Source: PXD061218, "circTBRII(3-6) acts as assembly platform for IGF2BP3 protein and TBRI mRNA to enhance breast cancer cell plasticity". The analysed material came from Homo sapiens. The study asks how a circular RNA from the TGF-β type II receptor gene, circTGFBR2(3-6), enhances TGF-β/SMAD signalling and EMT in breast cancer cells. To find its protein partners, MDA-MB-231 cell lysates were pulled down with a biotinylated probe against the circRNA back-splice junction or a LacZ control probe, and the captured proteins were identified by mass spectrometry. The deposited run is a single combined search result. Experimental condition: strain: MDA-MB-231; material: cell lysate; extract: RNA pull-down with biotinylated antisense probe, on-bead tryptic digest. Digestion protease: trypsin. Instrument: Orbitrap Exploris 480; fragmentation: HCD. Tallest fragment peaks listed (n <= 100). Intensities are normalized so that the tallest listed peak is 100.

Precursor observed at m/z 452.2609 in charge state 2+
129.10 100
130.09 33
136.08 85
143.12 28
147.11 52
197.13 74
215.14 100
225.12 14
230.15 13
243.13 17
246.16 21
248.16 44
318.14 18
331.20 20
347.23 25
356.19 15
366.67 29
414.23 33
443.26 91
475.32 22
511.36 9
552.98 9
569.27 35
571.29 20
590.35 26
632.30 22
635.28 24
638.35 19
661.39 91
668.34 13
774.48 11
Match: ELADKVTK
Assignment confidence: 0.99
Mods: none
Backbone bonds with an ion: 7 of 7
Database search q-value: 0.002
Source protein: Myosin-9 (MYH9, P35579)
Neutral mass: 902.507 Da
Labelled peaks: 215.14 is a2, 129.10 is y1-H2O, 443.26 is precursor-H2O++, 661.39 is y6, 147.11 is y1, 248.16 is y2, 130.09 is y1-NH3, 414.23 is int(ADKV), 590.35 is y5, 347.23 is y3, 475.32 is y4, 331.20 is y6++, 638.35 is b6-H2O, 243.13 is b2, 225.12 is b2-H2O, 230.15 is y2-H2O, 774.48 is y7